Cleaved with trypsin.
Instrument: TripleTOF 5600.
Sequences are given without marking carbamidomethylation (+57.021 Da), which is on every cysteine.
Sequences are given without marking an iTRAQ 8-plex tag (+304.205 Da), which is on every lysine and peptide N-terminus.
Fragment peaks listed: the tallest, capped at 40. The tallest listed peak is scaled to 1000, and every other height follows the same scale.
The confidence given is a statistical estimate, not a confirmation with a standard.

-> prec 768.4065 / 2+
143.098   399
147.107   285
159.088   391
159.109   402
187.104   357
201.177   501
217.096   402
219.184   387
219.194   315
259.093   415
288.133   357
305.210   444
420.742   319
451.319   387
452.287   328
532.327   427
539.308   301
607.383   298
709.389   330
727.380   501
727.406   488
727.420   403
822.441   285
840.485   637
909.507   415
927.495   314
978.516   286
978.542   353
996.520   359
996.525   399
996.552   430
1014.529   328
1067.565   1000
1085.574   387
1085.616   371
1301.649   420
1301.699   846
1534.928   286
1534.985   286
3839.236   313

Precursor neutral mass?
M = (m/z − 1.00728) × 2 = 1534.798 Da.

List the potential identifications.
FSSTLSSAFSVV
Estimated probability: 99%

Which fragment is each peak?
whole tag (305.210), b1+ (452.287), b2+ (539.308), b4-H2O+ (709.389), b4+ (727.380), b5+ (840.485), b6-H2O+ (909.507), b6+ (927.495), b7-H2O+ (996.525), b7+ (1014.529), b8-H2O+ (1067.565), b8+ (1085.574), b10-H2O+ (1301.649)

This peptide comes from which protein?
Golgi apparatus membrane protein TVP23 (DS421_19g650720, A0A6B9V7J8), residues 172 to 183 (not unique: other genes encoding it, 1).

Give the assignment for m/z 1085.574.
The peak at m/z 1085.574 is b8+: the first 8 residues (FSSTLSSA), charge 1+.